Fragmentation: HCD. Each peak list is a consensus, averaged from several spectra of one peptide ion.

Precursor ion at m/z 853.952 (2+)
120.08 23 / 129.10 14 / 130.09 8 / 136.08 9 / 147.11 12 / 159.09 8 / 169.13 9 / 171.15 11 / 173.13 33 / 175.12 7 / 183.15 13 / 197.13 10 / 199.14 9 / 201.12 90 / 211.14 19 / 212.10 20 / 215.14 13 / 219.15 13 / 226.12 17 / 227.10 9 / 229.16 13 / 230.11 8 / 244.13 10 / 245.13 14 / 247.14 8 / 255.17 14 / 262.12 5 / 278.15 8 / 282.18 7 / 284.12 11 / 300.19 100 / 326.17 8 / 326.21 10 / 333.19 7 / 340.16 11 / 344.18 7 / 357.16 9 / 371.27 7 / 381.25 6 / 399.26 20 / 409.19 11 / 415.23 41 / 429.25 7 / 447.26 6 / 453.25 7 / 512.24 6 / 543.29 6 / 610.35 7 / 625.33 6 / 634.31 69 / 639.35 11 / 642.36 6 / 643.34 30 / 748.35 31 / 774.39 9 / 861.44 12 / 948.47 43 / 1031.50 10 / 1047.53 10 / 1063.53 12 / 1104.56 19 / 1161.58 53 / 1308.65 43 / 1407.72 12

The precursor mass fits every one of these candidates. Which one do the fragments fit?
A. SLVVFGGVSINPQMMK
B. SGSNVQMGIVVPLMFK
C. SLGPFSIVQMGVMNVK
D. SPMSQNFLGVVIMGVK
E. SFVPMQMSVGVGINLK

Final answer: A, SLVVFGGVSINPQMMK.

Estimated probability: 99%
Annotated peaks: imm F at 120.08, y1-H2O at 129.10, y1-NH3 at 130.09, y1 at 147.11, int VV-CO at 171.15, a2 at 173.13, int VV at 199.14, b2 at 201.12, int NP at 212.10, int VF-CO at 219.15, int PQ at 226.12, int GVS at 244.13, int VF at 247.14, int FGG at 262.12, y2 at 278.15, b3-H2O at 282.18, b3 at 300.19, int NPQ at 340.16, int PQM at 357.16, a4 at 371.27, b4-H2O at 381.25, b4 at 399.26, y3 at 409.19, int INPQ at 453.25, y5 at 634.31, b7-H2O at 642.36, y6 at 748.35, y7 at 861.44, y8 at 948.47, y9 at 1047.53, y10 at 1104.56, y11 at 1161.58, y12 at 1308.65, y13 at 1407.72